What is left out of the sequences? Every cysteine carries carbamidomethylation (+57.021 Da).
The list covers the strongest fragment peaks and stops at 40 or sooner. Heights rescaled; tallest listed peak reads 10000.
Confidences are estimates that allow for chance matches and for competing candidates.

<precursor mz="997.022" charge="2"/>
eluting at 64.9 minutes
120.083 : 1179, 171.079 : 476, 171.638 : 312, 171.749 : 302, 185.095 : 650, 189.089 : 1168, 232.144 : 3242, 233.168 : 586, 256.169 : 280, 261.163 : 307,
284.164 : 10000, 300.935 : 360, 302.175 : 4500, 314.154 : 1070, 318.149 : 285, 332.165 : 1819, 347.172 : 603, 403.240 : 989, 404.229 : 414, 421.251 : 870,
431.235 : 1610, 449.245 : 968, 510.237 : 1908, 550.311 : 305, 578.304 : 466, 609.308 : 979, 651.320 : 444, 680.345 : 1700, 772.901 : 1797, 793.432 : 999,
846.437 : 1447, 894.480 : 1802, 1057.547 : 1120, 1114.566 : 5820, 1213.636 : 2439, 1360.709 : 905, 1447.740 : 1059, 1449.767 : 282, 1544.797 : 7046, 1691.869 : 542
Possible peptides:
1. STIFPSFVGYTIAVYDGR (confidence 99%)
Molecular formula: C94H137N21O27
Monoisotopic mass: 1991.9993 Da
Intensity explained: 94%
Bond coverage: 15 of 17
Observed mass: 1992.029 Da
Residues the ladder does not order: S1-T2, G17-R18
Fragment ions: 232.14 is y(2), 347.17 is y(3), 510.24 is y(4), 609.31 is y(5), 680.35 is y(6), 793.43 is y(7), 894.48 is y(8), 1057.55 is y(9), 1114.57 is y(10), 1213.64 is y(11), 1360.71 is y(12), 1447.74 is y(13), 1544.80 is y(14), 772.90 is y(14)(2+), 1691.87 is y(15), 846.44 is y(15)(2+), 189.09 is b(2), 302.18 is b(3), 449.25 is b(4), 171.08 is b(2)-18, 284.16 is b(3)-18, 431.24 is b(4)-18, 421.25 is a(4), 185.10 is int(PS), 233.17 is int(IF-28), 261.16 is int(IF), 314.15 is int(FPS-18), 332.17 is int(FPS), 651.32 is int(PSFVGY), 120.08 is F immonium

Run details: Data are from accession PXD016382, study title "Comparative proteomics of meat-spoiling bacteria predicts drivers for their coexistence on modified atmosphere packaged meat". Conditions of this sample: material: bacterial cells; medium: meat simulation medium; time: exponential growth phase. enzyme=trypsin. Acquisition details: instrument Q Exactive HF-X, fragmentation HCD.